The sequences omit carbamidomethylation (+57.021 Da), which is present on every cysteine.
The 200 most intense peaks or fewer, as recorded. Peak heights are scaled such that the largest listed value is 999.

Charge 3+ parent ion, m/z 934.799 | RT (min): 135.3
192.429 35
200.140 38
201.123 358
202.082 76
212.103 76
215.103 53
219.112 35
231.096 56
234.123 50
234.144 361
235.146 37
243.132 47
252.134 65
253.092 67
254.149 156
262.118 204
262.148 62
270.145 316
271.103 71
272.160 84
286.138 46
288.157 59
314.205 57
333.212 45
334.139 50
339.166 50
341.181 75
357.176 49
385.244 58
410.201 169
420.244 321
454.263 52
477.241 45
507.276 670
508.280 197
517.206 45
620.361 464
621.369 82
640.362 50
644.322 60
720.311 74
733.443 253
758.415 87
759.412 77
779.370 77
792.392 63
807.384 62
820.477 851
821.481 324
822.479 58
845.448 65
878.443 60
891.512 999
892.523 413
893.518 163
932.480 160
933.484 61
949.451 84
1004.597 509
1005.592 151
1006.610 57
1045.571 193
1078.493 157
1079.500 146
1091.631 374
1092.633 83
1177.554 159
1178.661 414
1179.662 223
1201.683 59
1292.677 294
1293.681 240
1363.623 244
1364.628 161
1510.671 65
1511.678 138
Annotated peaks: 201.123 b_2 | 202.082 int NS | 215.103 int VD | 219.112 int AF | 231.096 int TE | 234.123 int FN-CO | 234.144 y_2 | 235.146 y_2 isotope | 254.149 int SLA-H2O | 262.118 int FN | 270.145 b_3-H2O | 272.160 int SLA | 286.138 int VDA | 288.157 b_3 | 314.205 int SLI | 333.212 y_3 | 334.139 int DAF | 357.176 b_4-H2O | 385.244 int LASL | 420.244 y_4 | 507.276 y_5 | 508.280 y_5 isotope | 620.361 y_6 | 621.369 y_6 isotope | 733.443 y_7 | 820.477 y_8 | 821.481 y_8 isotope | 822.479 y_8 2nd isotope | 891.512 y_9 | 892.523 y_9 isotope | 949.451 b_9 | 1004.597 y_10 | 1005.592 y_10 isotope | 1078.493 b_10 | 1079.500 b_10 isotope | 1091.631 y_11 | 1092.633 y_11 isotope | 1177.554 b_11 | 1178.661 y_12 | 1179.662 y_12 isotope | 1363.623 b_13 | 1364.628 b_13 isotope
First choice: LSSSSEEKTEVDAFNSSLASLISSVSK
Assignment confidence: 0.99
Alternatives: n/a
Modifications: none
Intensity explained: 76%
Bonds covered: 17 of 26
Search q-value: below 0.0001
Residues the ladder does not order: L1-S2, S4-T9, D12-A13, F14-N15, S26-K27

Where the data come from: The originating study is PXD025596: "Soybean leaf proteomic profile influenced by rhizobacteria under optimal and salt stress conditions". Taxon: Glycine max. Experimental condition: material: leaf; setting: growth chamber, vermiculite; time: 28 days after planting. The digestion used trypsin. These spectra were measured on Q Exactive HF.